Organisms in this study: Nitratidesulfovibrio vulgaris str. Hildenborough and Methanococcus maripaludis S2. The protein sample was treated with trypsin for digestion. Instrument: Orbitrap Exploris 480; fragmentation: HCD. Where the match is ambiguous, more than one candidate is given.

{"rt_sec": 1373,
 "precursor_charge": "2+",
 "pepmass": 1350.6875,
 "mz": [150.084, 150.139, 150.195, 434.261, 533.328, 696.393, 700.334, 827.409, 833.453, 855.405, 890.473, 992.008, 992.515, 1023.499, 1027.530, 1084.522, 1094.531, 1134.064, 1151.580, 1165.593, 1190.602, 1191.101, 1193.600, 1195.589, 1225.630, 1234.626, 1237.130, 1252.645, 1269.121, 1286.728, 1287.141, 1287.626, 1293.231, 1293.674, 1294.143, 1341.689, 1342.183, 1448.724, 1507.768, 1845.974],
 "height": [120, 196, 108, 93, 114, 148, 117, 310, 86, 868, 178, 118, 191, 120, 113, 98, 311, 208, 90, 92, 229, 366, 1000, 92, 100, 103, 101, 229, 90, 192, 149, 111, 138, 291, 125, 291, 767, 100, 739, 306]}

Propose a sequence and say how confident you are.
DIGITSMHPAAVPGTPQHGHYVISSK 99%

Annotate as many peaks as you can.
{"b12": 1193.600, "b8": 855.405, "parent-H2O^2 M+1": 1342.183, "y14": 1507.768, "b23^2 M+1": 1191.101, "b11": 1094.531, "a8": 827.409, "y18": 1845.974, "parent-H2O^2": 1341.689, "b23^2": 1190.602, "y11": 1252.645, "b22^2": 1134.064, "y19^2 M+1": 992.515, "y8": 890.473, "y6": 696.393, "b10": 1023.499, "y19^2": 992.008, "b7-H2O": 700.334, "y5": 533.328, "y9": 1027.530, "y11-H2O": 1234.626, "b15": 1448.724, "b21^2": 1084.522, "y4": 434.261, "y22^2": 1151.580, "b25-NH3^2": 1269.121, "y7": 833.453}

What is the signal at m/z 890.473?
m/z 890.473 is assigned as y8, that is, the last 8 residues (GHYVISSK), charge 1+.